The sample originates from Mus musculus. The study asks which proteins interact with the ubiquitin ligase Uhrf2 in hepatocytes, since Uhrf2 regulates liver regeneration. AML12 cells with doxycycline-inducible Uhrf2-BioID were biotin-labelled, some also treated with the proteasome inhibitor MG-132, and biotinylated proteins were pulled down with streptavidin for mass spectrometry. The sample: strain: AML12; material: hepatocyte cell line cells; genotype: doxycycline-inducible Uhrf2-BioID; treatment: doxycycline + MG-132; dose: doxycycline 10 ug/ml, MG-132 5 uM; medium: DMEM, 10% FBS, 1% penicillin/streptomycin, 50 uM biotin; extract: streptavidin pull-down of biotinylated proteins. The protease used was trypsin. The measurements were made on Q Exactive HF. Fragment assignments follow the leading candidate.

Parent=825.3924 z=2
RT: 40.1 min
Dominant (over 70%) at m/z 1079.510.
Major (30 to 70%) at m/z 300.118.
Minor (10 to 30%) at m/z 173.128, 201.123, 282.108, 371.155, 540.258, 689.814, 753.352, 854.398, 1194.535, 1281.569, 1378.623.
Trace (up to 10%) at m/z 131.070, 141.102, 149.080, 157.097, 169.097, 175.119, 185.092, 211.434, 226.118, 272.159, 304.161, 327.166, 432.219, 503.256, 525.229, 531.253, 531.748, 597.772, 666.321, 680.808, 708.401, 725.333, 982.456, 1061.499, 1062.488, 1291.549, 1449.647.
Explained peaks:
175.12	y1+
304.16	y2+
432.22	y3+
503.26	y4+
666.32	y5+
753.35	y6+
854.40	y7+
982.46	y8+
1079.51	y9+
540.26	y9++
1194.54	y10+
597.77	y10++
1281.57	y11+
1378.62	y12+
689.81	y12++
1449.65	y13+
725.33	y13++
201.12	b2+
272.16	b3+
1061.50	y9-H2O+
1062.49	y9-NH3+
531.25	y9-H2O++
531.75	y9-NH3++
680.81	y12-H2O++
173.13	a2+
141.10	AP-CO internal
157.10	PS-CO internal
169.10	AP internal
185.09	PS internal
226.12	PQ internal
282.11	PSD-H2O internal
300.12	PSD internal
327.17	PQT internal
371.16	APSD internal
525.23	PSDPQ internal
Sequences that fit:
1. SLAPSDPQTSYAQER (prob. 0.99)
PTMs: none; Matched intensity: 95%; Cleavages seen: 13 of 14; Protein: Paternally-expressed gene 3 protein (Peg3, Q3URU2); Position in protein: 890-904; Precursor neutral mass: 1648.770 Da; Order not fixed by the main ion series: S1-L2